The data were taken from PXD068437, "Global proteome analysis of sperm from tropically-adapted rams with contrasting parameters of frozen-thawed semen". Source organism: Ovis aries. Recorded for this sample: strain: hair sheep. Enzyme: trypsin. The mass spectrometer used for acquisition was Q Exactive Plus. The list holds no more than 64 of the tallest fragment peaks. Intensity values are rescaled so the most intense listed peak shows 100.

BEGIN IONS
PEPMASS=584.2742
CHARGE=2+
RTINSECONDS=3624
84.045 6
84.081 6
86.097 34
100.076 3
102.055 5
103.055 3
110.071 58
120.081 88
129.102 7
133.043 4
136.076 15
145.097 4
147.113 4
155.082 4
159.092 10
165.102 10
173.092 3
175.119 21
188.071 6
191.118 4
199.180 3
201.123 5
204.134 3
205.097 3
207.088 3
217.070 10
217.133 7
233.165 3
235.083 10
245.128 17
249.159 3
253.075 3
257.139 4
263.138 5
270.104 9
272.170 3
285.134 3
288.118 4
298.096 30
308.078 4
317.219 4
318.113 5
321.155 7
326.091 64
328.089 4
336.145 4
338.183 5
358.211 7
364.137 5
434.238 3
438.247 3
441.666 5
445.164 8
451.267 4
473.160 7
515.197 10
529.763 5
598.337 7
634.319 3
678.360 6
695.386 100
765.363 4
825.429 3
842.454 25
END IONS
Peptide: [+27.9949]-C[+57.0215]HFPFIYR
How sure: good
Mods: formylation on the N-terminus and carbamidomethylation on C1
Theoretical neutral mass: 1166.5331 Da
Precursor mass error: +0.6 ppm
Intensity explained: 73%
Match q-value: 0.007
Observed mass: 1166.534 Da
Residues whose order the peaks leave open: C1-H2
Fragment matches: 695.386 [y5+]; 120.081 [imm F]; 326.091 [b2+]; 110.071 [imm H]; 86.097 [imm L/I]; 298.096 [a2+]; 842.454 [y6+]; 175.119 [y1+]; 245.128 [int FP]; 136.076 [imm Y]; 445.164 [a3+]; 358.211 [int PFI]; 473.160 [b3+]; 598.337 [y4+]; 321.155 [y2-NH3+]; 217.133 [int FP-CO]; 678.360 [y5-NH3+]; 338.183 [y2+]; 133.043 [imm C(cam)]; 257.139 [int HF-CO]; 451.267 [y3+]; 308.078 [b2-H2O+]; 285.134 [int HF]; 825.429 [y6-NH3+]; 434.238 [y3-NH3+]